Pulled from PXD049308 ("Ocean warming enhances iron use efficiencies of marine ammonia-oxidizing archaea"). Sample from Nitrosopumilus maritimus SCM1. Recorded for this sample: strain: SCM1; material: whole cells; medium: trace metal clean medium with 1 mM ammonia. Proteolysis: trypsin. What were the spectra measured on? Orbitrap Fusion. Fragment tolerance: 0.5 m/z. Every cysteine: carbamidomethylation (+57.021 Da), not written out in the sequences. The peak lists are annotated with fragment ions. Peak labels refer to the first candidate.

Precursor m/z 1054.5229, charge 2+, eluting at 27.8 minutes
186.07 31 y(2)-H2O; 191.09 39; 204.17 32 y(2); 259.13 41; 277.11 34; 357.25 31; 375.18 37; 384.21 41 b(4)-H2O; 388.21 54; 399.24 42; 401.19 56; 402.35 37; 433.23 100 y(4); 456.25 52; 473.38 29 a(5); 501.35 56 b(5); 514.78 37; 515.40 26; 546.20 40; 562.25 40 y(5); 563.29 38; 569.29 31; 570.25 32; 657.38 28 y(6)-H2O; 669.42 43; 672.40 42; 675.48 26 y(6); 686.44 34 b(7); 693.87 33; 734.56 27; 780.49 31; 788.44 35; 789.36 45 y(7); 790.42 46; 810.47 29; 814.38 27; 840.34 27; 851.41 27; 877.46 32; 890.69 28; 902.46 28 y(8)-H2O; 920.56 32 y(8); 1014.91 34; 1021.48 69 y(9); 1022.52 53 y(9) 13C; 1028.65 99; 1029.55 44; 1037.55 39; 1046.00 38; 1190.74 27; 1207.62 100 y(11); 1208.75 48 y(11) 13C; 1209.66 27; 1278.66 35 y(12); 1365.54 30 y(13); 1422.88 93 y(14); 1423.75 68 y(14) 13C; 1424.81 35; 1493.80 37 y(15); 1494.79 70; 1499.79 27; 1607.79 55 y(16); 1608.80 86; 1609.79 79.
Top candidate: LSSNVNAGSASVTMNLETQGK
Probability: 99%
Chemical formula: C85H146N26O34S; Calculated monoisotopic mass: 2107.0215 Da; Explained intensity: 40%; Cleavages seen: 13 of 20; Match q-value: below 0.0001; Source protein: threonine ammonia-lyase (Nmar_0848, A9A5N3); Position in protein: 361-381; Species: Nitrosopumilus maritimus; Observed mass: 2107.031 Da; Residues whose order the peaks leave open: L1-V5, S11-V12, T18-Q19, G20-K21